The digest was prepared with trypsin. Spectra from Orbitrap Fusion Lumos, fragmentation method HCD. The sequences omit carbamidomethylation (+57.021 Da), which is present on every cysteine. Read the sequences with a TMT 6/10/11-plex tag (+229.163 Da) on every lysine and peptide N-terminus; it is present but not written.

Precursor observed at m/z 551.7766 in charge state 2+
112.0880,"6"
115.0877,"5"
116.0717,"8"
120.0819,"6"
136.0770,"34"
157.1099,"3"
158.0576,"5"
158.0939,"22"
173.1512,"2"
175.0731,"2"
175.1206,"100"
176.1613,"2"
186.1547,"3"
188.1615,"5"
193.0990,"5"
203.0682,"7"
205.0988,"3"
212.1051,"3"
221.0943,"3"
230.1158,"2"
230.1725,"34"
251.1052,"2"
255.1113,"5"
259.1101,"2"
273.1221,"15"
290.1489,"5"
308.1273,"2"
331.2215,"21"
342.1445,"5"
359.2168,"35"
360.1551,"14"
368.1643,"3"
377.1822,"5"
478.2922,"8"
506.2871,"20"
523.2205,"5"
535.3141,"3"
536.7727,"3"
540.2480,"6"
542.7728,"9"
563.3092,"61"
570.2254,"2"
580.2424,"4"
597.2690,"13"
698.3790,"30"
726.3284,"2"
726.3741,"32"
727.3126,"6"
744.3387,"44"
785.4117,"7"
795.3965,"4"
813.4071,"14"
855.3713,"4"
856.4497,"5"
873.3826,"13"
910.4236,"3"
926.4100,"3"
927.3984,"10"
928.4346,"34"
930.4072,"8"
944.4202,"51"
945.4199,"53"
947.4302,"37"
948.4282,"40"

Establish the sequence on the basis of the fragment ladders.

Precursor: m/z 551.7766; charge: 2+; neutral mass: 1101.539 Da.

Beginning at water plus a proton (19.018), read the y ions from the C-terminus:
y1 175.1206: +156.1028 = R
y2 290.1489: +115.0283 = D
y3 377.1822: +87.0333 = S
y4 540.2480: +163.0658 = Y
y5 597.2690: +57.0210 = G
y6 744.3387: +147.0697 = F
Interval from the last y ion to the full peptide (MH+): 358.21 = E with the terminal +229.16

b ions read from the N-terminal end; the starting point is a proton (1.007):
b1 359.2168: +358.2095 = E with the terminal +229.16
b2 506.2871: +147.0703 = F
b3 563.3092: +57.0221 = G
b4 726.3741: +163.0649 = Y
b5 813.4071: +87.0330 = S
b6 928.4346: +115.0275 = D
Step from the last b ion to MH+ less water: 156.10 = R

The matched sequence, EFGYSDR, has a theoretical mass of 1101.529 Da.

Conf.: 0.99
Matched peaks:
ion	m/z
immonium R-NH3	112.0880
immonium F	120.0819
immonium Y	136.0770
y1-H2O	157.1099
y1-NH3	158.0939
int SD-CO	175.0731
y1	175.1206
int GY-CO	193.0990
int SD	203.0682
int FG	205.0988
int GY	221.0943
tag ion	230.1725
int YS	251.1052
y2-NH3	273.1221
y2	290.1489
int GYS	308.1273
a1	331.2215
b1	359.2168
y3-NH3	360.1551
int FGY	368.1643
y3	377.1822
a2	478.2922
b2	506.2871
y4-NH3	523.2205
a3	535.3141
y4	540.2480
prec-H2O^2	542.7728
b3	563.3092
y5-NH3	580.2424
y5	597.2690
a4	698.3790
y6-H2O	726.3284
b4	726.3741
y6-NH3	727.3126
y6	744.3387
a5	785.4117
b5-H2O	795.3965
b5	813.4071
b6-H2O	910.4236
b6	928.4346